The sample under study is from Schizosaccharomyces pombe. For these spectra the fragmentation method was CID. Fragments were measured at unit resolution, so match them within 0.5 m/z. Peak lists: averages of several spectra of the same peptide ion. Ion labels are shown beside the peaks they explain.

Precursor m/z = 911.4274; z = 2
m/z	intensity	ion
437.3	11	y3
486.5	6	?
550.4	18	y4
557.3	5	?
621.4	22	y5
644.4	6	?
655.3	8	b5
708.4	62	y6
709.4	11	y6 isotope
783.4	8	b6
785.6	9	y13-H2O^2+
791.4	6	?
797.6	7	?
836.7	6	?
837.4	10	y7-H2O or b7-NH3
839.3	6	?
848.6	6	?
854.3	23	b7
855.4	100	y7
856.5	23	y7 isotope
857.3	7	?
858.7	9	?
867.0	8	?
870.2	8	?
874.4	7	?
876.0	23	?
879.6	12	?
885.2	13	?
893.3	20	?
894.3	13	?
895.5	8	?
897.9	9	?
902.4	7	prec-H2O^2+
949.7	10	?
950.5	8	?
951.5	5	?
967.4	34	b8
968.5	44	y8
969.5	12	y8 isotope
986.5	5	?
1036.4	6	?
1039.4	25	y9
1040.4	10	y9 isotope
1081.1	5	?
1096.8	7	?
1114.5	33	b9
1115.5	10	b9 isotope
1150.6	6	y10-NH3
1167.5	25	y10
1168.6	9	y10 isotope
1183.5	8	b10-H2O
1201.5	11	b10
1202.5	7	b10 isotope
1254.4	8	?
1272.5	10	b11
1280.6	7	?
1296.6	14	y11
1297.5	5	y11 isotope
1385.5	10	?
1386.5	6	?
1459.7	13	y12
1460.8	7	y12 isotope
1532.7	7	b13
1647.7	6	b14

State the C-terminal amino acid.
It is arginine (R).

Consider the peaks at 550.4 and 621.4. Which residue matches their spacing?
The spacing comes out at 71.0. That corresponds to alanine (A), residue mass 71.0.

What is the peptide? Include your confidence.
YAQYEQAIFSALM(ox)DR
Confidence: near certain, 99%

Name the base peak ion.
m/z 855.4 is identified as y7, representing the last 7 residues (FSALMDR), charge 1+.

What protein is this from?
Protein arginine N-methyltransferase skb1 (skb1, P78963), residues 306 to 320.